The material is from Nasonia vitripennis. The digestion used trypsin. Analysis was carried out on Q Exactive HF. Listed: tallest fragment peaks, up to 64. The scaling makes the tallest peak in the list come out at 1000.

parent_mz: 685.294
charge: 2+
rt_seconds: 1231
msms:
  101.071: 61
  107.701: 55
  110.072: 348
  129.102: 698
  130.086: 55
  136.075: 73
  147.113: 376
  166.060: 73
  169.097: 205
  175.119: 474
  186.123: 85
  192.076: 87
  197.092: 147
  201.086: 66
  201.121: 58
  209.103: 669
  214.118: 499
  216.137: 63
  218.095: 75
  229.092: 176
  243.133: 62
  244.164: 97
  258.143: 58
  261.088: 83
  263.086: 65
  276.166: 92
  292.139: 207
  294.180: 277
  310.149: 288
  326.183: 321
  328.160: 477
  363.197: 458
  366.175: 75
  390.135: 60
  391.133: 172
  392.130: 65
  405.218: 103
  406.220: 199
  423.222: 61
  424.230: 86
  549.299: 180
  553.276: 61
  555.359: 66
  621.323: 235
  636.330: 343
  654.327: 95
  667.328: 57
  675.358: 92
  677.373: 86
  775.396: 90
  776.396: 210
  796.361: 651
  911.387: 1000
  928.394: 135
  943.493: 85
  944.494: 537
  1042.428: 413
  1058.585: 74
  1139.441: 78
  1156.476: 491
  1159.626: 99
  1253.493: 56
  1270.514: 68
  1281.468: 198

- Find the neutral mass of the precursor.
  Neutral mass: 1368.573 Da; formula: (m/z − 1.00728) × 2.

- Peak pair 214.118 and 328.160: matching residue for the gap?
  With a residue mass of 114.043, asparagine (N) matches the gap of 114.042.

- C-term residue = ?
  The residue is arginine (R).

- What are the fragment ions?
  175.119  y1 +R
276.166  y2 +T
363.197  y3 +S
549.299  y5 +SV
636.330  y6 +S
796.361  y7 +C(cam)
911.387  y8 +D
1042.428  y9 +M
1156.476  y10 +N
1270.514  y11 +N
214.118  b2 +VN
328.160  b3 +N
1139.441  y10-NH3
1253.493  y11-NH3
197.092  b2-NH3
310.149  b3-H2O
186.123  a2
229.092  internal-NN

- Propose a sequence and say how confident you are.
  VNNMDC(cam)SSVSTR (0.99)

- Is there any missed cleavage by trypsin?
  None present.

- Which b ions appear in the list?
  b2 and b3.

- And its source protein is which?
  Discs large 5 (A0A7M7ISK2), residues 590 to 601 (other genes whose proteins hold it: 3).

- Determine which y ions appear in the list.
  y1, y2, y3, y5, y6, y7, y8, y9, y10 and y11.